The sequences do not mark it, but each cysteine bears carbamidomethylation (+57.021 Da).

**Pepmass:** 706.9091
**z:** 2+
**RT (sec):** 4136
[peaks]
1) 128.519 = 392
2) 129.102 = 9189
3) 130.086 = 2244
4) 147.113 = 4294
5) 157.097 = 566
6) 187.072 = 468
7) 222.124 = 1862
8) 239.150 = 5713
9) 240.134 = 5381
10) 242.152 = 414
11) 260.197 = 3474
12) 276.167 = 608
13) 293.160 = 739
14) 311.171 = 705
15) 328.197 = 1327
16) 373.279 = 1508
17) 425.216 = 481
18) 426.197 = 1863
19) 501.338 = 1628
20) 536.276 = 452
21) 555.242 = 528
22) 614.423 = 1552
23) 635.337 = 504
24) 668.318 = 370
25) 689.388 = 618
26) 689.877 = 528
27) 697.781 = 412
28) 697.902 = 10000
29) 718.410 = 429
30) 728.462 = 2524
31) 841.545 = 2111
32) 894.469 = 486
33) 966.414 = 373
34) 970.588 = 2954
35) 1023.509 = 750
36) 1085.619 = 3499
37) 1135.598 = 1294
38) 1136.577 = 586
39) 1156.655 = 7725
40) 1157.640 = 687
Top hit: QKADELNLQILK
Estimated confidence: 99%
Share of listed intensity explained: 89%; Bond coverage: 10 of 11; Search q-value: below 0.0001; Protein match: Protein AroA(G) (aroA, P39912); Precursor neutral mass: 1411.804 Da
Peaks accounted for: 697.902 (precursor-H2O++), 129.102 (y1-H2O), 1156.655 (y10), 239.150 (b2-H2O), 240.134 (b2-NH3), 147.113 (y1), 1085.619 (y9), 260.197 (y2), 970.588 (y8), 728.462 (y6), 130.086 (y1-NH3), 841.545 (y7), 426.197 (b4-NH3), 501.338 (y4), 614.423 (y5), 373.279 (y3), 328.197 (b3), 1135.598 (b10-H2O), 1023.509 (b9-NH3), 311.171 (b3-NH3), 555.242 (b5-NH3), 894.469 (b8-H2O), 425.216 (b4-H2O), 187.072 (int(AD)), 668.318 (b6-NH3)

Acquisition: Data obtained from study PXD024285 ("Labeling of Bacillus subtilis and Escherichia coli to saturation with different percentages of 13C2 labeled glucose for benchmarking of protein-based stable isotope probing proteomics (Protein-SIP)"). Species in the dataset: Escherichia coli and Bacillus subtilis subsp. subtilis 6051-HGW. Recorded for this sample: strain: ATCC 6051; material: cells; medium: Bacillus minimal medium with glucose; treatment: glucose-2-13C labeling; dose: 0% 13C2 glucose (natural abundance). For digestion, trypsin was used. Spectra were recorded on Q Exactive Plus using HCD fragmentation.